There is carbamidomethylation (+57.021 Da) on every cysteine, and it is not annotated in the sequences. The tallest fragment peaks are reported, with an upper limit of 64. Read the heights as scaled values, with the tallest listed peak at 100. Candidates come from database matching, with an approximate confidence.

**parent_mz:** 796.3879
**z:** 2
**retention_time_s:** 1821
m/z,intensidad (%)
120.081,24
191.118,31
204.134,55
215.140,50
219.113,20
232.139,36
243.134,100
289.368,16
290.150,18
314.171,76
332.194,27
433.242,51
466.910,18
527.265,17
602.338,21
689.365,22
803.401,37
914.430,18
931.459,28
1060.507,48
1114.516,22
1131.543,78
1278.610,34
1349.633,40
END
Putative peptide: LEAFAEQNQQTQGK 99%
Mods: none; Elemental formula: C67H106N20O25; Monoisotopic mass: 1590.7638 Da; Precursor mass error: -1.6 ppm; Share of listed intensity explained: 88%; Species: Aspergillus oryzae; Order not fixed by the main ion series: L1-E2, G13-K14
Fragment assignments: 204.134 y2, 332.194 y3, 433.242 y4, 689.365 y6, 803.401 y7, 931.459 y8, 1060.507 y9, 1131.543 y10, 1278.610 y11, 1349.633 y12, 243.134 b2, 314.171 b3, 914.430 y8-NH3, 1114.516 y10-NH3, 215.140 a2, 191.118 AF-CO internal, 219.113 AF internal, 290.150 AFA internal, 120.081 imm(F)

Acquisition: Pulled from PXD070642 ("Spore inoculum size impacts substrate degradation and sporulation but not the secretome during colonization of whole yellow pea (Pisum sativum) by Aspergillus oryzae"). The study's record names Lathyrus oleraceus and Aspergillus oryzae RIB40. The sample: material: aqueous extract of colonized pea; time: 7 days; medium: whole yellow pea (solid-state fermentation). Peptides were generated by digestion with trypsin. Data were collected on Orbitrap Exploris 480.